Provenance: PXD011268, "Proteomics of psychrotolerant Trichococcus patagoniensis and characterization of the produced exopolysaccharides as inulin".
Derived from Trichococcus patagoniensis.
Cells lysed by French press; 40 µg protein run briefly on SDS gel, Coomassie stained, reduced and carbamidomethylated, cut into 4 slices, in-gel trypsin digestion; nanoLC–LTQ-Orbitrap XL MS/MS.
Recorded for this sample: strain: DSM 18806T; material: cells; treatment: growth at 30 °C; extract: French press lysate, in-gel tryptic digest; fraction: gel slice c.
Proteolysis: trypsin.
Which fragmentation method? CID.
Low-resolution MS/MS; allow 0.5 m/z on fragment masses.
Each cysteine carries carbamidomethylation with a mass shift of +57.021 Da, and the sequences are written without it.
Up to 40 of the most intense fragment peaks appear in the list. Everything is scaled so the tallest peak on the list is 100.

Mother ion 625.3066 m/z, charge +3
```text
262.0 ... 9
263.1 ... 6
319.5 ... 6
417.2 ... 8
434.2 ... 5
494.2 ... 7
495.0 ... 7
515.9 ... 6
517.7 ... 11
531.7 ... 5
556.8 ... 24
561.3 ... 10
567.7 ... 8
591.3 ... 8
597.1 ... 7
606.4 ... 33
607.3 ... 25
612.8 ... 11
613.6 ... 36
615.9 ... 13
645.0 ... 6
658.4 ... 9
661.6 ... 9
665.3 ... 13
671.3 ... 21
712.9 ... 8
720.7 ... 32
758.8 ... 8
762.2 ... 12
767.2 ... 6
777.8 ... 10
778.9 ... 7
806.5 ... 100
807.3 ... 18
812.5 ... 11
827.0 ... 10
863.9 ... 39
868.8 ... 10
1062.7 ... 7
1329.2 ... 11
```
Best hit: FN(deam)GDVEVKDGFFTVNGK [0.90]
Mods: deamidation on N2
Elemental formula: C85H124N20O28
Precursor error: +4.6 ppm
Intensity explained: 54%
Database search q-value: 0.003
From protein: Glyceraldehyde-3-phosphate dehydrogenase (C8U37_105161, A0A2T5IN64)
Protein positions: 54-70
Protein's organism: Trichococcus patagoniensis
Neutral mass: 1872.898 Da
Order not shown by the fragments: K8-G10, F12-K17
Annotation:
m/z 494.2: b9-H2O²⁺
m/z 531.7: b10²⁺
m/z 556.8: y10²⁺
m/z 606.4: y11²⁺
m/z 665.3: y6
m/z 671.3: y12²⁺
m/z 720.7: y13²⁺
m/z 762.2: b7
m/z 777.8: y14²⁺
m/z 806.5: y15²⁺
m/z 812.5: y7
m/z 827.0: b15-H2O²⁺
m/z 863.9: y16²⁺